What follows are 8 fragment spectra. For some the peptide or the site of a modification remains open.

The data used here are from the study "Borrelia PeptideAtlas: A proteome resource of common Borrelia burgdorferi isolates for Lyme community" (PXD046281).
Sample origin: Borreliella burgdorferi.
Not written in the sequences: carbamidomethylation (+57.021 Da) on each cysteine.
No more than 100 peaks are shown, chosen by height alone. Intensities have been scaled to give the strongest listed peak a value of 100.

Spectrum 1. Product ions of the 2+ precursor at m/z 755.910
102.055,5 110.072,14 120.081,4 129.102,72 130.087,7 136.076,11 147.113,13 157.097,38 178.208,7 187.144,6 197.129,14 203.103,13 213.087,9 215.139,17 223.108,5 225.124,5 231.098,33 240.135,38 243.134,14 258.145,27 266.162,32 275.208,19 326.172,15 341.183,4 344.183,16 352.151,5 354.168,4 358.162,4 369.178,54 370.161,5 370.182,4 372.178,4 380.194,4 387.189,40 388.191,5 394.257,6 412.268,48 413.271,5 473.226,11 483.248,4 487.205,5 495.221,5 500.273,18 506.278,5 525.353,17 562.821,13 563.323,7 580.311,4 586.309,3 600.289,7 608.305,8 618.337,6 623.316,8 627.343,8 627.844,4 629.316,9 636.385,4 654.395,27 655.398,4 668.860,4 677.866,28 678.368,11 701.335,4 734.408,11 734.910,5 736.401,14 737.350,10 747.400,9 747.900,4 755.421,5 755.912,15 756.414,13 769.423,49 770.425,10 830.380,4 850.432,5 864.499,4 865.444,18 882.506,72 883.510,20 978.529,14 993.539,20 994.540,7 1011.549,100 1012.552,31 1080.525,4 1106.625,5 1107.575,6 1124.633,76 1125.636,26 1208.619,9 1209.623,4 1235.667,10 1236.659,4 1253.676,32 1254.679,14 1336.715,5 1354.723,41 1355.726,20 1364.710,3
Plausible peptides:
  [Acetyl]-ITELELDEIHKK picked at isotope +1, 90%
Peaks accounted for: imm. E at 102.055, imm. H at 110.072, y1-H2O at 129.102, y1-NH3 at 130.087, y1 at 147.113, internal TE-CO at 203.103, internal TE-H2O at 213.087, internal EL-CO at 215.139, internal EL-H2O at 225.124, internal TE at 231.098, internal EL at 243.134, internal HK at 266.162, y2 at 275.208, internal TEL-H2O at 326.172, internal TEL at 344.183, internal ELE-H2O at 354.168, internal ELD at 358.162, internal ELE at 372.178, internal EIH at 380.194, y3-H2O at 394.257, y3 at 412.268, y3 13C at 413.271, internal TELE at 473.226, internal ELDE at 487.205, internal DEIH at 495.221, y8^2+ at 506.278, y4 at 525.353, y9^2+ at 562.821, y9^2+ 13C at 563.323, y10-H2O^2+ at 618.337, y10^2+ at 627.343, y10^2+ 13C at 627.844, y5-H2O at 636.385, y5 at 654.395, y5 13C at 655.398, y11-H2O^2+ at 668.860, y11^2+ at 677.866, y11^2+ 13C at 678.368, prec^2+ at 755.421, prec^2+ 13C at 755.912, prec^2+ 13C2 at 756.414, y6 at 769.423, y6 13C at 770.425, y7-H2O at 864.499, y7 at 882.506, y7 13C at 883.510, y8-H2O at 993.539, y8-H2O 13C at 994.540, y8 at 1011.549, y8 13C at 1012.552, y9-H2O at 1106.625, y9 at 1124.633, y9 13C at 1125.636, y10-H2O at 1235.667, y10-H2O 13C at 1236.659, y10 at 1253.676, y10 13C at 1254.679, y11-H2O at 1336.715, y11 at 1354.723, y11 13C at 1355.726

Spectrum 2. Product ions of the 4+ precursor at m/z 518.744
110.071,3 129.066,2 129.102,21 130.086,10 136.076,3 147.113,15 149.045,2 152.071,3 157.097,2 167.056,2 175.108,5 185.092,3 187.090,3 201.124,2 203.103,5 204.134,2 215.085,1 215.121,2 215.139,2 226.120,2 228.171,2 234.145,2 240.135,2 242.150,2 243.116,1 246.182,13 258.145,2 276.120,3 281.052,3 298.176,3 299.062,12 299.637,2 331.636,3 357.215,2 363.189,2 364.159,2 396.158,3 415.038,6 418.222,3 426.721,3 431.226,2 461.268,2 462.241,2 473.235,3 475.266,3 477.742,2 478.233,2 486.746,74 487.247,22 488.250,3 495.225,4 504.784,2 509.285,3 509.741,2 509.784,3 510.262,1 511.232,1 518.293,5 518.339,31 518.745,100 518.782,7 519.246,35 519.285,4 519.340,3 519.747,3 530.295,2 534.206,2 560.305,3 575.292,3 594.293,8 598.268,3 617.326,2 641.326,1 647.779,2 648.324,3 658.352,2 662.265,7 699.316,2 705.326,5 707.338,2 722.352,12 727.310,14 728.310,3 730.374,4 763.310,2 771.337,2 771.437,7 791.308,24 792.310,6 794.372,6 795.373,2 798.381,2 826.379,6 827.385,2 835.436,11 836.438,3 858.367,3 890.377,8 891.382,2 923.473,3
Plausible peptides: unidentified

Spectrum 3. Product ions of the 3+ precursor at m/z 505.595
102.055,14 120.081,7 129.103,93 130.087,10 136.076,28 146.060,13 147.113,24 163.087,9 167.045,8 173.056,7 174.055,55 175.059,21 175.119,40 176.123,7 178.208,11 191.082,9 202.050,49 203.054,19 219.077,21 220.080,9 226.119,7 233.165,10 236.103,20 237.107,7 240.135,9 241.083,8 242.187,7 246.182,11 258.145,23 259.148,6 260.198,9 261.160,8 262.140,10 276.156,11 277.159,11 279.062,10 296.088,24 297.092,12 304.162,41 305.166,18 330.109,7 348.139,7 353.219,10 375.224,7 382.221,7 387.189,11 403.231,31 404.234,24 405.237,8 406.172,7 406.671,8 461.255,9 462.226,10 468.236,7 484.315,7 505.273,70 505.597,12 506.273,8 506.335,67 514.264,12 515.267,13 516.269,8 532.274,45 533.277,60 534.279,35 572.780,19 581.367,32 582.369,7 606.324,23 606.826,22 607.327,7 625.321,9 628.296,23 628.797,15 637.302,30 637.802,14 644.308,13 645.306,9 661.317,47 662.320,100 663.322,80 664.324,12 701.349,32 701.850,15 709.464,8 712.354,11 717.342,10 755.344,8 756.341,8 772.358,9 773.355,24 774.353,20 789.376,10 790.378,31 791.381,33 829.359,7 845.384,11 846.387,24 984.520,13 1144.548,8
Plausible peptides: no peptide assigned

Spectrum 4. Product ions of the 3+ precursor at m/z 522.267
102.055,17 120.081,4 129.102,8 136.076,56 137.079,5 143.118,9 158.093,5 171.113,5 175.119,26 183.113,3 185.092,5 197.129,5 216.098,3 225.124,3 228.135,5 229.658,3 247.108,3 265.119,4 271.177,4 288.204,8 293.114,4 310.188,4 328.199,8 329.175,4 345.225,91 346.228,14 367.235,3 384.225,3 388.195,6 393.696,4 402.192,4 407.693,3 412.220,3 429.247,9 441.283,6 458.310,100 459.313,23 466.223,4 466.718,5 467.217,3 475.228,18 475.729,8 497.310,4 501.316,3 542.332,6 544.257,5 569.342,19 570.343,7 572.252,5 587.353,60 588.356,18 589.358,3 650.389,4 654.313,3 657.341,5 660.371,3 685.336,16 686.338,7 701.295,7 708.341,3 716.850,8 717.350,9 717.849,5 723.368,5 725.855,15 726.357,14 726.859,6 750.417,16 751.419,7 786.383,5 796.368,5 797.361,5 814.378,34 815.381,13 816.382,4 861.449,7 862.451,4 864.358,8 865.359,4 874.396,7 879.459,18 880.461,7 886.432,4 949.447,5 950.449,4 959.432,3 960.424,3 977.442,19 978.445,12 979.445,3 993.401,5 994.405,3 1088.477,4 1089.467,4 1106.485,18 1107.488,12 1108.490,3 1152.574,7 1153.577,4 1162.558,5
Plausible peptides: no reliable match

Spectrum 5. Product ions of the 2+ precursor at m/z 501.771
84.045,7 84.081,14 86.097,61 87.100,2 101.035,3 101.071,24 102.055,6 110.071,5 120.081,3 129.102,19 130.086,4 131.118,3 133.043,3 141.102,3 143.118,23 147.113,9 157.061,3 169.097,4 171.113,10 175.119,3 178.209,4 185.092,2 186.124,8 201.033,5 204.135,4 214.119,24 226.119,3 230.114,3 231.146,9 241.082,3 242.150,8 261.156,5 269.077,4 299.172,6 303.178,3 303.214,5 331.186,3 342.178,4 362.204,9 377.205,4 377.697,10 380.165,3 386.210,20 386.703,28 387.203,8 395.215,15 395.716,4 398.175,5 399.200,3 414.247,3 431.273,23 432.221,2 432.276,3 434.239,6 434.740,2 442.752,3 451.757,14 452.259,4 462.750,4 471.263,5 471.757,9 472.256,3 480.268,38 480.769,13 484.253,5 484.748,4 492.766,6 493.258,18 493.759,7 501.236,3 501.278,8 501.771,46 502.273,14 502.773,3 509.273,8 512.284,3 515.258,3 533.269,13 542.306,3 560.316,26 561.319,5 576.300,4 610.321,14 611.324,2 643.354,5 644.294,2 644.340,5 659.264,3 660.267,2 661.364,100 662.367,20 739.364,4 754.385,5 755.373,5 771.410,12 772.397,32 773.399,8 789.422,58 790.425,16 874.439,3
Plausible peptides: not identified

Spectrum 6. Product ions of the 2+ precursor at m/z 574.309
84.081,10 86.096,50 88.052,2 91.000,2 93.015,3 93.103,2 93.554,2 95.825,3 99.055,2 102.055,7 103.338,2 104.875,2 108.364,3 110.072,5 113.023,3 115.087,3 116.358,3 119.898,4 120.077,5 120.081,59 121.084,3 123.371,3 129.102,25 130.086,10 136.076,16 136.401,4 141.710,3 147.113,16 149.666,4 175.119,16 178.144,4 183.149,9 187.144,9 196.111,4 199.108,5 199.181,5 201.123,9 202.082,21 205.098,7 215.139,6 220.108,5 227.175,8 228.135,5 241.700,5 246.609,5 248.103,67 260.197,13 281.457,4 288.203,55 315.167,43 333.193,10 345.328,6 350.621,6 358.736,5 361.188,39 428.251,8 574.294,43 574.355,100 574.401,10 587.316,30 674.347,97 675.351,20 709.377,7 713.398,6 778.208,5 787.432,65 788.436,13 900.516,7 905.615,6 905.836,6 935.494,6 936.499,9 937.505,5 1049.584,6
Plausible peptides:
  [Acetyl]-GFLISPSDIR picked at isotope +1, 90%
Peaks accounted for: imm. L/I at 86.096, imm. F at 120.081, imm. F 13C at 121.084, y1 at 175.119, internal LI-CO at 199.181, internal IS at 201.123, internal LI at 227.175, y2 at 288.203, y5 at 587.316, y6 at 674.347, y6 13C at 675.351, y7 at 787.432, y7 13C at 788.436, y8 at 900.516

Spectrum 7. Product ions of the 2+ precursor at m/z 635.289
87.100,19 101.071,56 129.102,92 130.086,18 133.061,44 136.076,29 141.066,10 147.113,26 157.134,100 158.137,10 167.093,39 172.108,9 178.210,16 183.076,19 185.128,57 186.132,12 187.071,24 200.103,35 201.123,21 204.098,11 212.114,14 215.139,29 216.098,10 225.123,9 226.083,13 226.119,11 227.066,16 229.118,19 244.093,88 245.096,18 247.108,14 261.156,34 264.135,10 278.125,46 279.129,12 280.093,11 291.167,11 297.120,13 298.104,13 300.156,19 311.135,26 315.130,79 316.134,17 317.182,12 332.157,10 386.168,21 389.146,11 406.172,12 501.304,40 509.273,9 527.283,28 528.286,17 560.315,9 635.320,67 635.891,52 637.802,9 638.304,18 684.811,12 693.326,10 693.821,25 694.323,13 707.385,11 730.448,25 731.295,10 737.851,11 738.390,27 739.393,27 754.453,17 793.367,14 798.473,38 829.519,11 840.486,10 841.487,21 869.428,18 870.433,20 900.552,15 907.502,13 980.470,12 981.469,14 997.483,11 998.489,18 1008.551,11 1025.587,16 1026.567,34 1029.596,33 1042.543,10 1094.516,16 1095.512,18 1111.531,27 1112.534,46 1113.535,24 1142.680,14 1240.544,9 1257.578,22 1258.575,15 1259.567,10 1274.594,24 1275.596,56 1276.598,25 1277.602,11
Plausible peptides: not identified

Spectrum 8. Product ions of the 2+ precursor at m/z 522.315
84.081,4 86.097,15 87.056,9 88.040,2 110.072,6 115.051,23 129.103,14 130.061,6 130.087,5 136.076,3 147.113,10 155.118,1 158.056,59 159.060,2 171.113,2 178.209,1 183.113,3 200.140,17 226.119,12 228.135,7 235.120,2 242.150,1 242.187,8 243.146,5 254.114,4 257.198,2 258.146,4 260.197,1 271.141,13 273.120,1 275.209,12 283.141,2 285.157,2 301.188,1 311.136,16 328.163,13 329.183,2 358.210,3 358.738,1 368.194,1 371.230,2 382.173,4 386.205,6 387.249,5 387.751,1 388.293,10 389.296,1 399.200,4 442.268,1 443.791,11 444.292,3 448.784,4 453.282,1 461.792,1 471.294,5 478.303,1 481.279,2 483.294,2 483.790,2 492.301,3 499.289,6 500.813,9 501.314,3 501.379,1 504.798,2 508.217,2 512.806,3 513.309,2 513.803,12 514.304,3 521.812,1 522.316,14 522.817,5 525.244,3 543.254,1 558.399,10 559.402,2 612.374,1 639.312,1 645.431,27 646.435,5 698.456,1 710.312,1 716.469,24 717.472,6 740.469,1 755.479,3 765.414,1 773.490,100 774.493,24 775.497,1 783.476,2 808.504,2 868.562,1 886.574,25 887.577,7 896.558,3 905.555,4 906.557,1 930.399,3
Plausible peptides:
  [Acetyl]-N[Deamidated]LGASGILKK, 80%
  [Acetyl]-NLGASGILKK picked at isotope +1, 10%
The extra dalton could be deamidation or an isotope peak.
Peaks accounted for for the first candidate: imm. K-NH3 at 84.081, imm. L/I at 86.097, y1-H2O at 129.103, y1-NH3 at 130.087, y1 at 147.113, internal LG at 171.113, internal LGA at 242.150, internal LK at 242.187, y2-H2O at 257.198, internal SGI at 258.146, internal GASG at 273.120, y2 at 275.209, internal LGAS at 329.183, y7^2+ at 358.738, internal SGIL at 371.230, y8^2+ at 387.249, y8^2+ 13C at 387.751, y3 at 388.293, y3 13C at 389.296, y9^2+ at 443.791, y9^2+ 13C at 444.292, y4 at 501.379, prec^2+ at 522.316, prec^2+ 13C at 522.817, y5 at 558.399, y5 13C at 559.402, y6 at 645.431, y6 13C at 646.435, y7-H2O at 698.456, y7 at 716.469, y7 13C at 717.472, y8-H2O at 755.479, y8 at 773.490, y8 13C at 774.493, y8 13C2 at 775.497, y9-H2O at 868.562, y9 at 886.574, y9 13C at 887.577